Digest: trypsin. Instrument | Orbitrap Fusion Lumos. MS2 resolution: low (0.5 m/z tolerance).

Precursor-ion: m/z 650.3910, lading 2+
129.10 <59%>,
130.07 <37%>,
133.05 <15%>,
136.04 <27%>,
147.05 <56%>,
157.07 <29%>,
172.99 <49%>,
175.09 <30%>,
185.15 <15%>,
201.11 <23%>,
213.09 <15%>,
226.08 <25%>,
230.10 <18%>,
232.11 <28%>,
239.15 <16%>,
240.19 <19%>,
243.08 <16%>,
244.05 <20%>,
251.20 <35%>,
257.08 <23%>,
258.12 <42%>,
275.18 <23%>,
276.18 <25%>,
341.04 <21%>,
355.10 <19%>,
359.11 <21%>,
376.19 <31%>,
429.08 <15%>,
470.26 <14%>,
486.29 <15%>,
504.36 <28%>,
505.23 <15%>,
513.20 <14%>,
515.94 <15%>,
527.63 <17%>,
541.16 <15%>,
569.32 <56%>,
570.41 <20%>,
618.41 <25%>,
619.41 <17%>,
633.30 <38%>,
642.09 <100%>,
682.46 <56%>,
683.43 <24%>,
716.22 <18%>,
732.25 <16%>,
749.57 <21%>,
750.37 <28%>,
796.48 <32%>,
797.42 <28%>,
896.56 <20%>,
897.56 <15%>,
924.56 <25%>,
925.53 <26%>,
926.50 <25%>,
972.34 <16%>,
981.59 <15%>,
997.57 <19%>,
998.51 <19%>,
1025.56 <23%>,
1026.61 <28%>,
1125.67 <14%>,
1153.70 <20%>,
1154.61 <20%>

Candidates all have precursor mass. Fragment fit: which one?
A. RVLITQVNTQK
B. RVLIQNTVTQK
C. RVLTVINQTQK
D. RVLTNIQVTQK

Choice C (RVLTVINQTQK). b and y ions that find a matching peak: 8 for A, 7 for B, 13 for C and 10 for D.

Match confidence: confident
Matched peaks: 129.10: a1 | 147.05: y1 | 239.15: b2-NH3 | 257.08: y2-H2O | 258.12: y2-NH3 | 275.18: y2 | 376.19: y3 | 470.26: b4 | 486.29: y4-H2O | 504.36: y4 | 569.32: b5 | 570.41: b5 13C | 618.41: y5 | 682.46: b6 | 683.43: b6 13C | 796.48: b7 | 896.56: a8 | 924.56: b8 | 997.57: a9 | 1025.56: b9 | 1026.61: y9-H2O | 1125.67: y10-H2O or a10 | 1153.70: b10